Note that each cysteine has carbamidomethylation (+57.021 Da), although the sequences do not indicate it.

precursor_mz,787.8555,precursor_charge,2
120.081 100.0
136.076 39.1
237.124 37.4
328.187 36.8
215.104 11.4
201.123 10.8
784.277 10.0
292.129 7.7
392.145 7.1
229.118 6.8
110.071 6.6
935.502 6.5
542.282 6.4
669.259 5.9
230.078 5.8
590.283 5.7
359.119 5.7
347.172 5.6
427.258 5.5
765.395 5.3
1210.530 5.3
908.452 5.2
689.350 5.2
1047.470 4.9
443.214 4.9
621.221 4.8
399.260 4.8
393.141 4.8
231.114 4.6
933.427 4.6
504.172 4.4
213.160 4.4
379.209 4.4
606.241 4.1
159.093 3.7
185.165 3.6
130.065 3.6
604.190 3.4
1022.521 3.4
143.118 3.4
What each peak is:
237.12 → y2+
215.10 → b2+
328.19 → b3+
427.26 → b4+
542.28 → b5+
689.35 → b6+
933.43 → b8+
1047.47 → b9+
1210.53 → b10+
347.17 → y3-H2O+
399.26 → a4+
185.17 → int LV-CO
201.12 → int DL-CO
213.16 → int LV
229.12 → int DL
230.08 → int DN
292.13 → int YQ
359.12 → int EDN
392.15 → int DFE
393.14 → int DNY
443.21 → int DLVD
120.08 → imm. F
136.08 → imm. Y
Peptide candidates:
1. VDLVDFEDNYQFA (firm, 99%)
Modified residues: none | Calculated mass: 1573.6937 Da | Intensity explained: 79% | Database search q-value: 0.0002 | Protein match: Ficolin-2 (FCN2, Q15485) | Protein's organism: Homo sapiens | Order not fixed by the main ion series: V1-D2, E7-D8, F12-A13

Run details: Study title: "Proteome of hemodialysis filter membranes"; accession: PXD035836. The sample was sourced from Homo sapiens. The sample: material: hemodialysis membrane eluate; clinical group: end stage renal disease; treatment: hemodialysis; extract: chaotropic buffer elution; time: day 5; method: Orbitrap Exploris 480 with FAIMS. For digestion, trypsin was used. Note that fragmentation was by HCD.